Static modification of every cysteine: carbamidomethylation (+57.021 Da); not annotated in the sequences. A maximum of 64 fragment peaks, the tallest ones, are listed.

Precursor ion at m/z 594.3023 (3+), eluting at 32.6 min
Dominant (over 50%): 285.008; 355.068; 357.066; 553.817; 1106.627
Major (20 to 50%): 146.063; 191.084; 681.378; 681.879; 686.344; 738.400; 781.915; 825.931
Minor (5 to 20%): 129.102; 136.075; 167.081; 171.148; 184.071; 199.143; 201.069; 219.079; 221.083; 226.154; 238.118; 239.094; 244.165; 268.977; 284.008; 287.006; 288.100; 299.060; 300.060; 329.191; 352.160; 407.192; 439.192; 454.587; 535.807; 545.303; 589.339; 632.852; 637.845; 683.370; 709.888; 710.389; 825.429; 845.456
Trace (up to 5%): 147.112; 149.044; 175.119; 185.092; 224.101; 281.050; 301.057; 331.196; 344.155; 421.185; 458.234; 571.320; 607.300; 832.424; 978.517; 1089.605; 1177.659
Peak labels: y1 = 147.112, y2 = 244.165, y3 = 331.196, y7 = 683.370, y11 = 1106.627, y11²⁺ = 553.817, y12 = 1177.659, y12²⁺ = 589.339, y13²⁺ = 632.852, y14²⁺ = 681.378, y15²⁺ = 709.888, y16²⁺ = 738.400, y17²⁺ = 781.915, y18²⁺ = 825.429, b2 = 219.079, y1-H2O = 129.102, y2-H2O = 226.154, y11-NH3 = 1089.605, y11-NH3²⁺ = 545.303, b2-H2O = 201.069, b3-H2O = 288.100, a2 = 191.084, y14²⁺+i = 681.879, y15²⁺+i = 710.389, y18²⁺+i = 825.931
Best hit: MSSGGPSAPGLRPPASSPK [very strong]
Formula: C75H125N23O25S
Calculated mass: 1779.8938 Da
Explained intensity: 47%
From protein: Sex comb on midleg-like protein 4 (SCML4, Q8N228)
Residues: 295-313
Taxon: Homo sapiens
Observed mass: 1779.885 Da

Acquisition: The sample under study is from Homo sapiens. Dissociation method: HCD.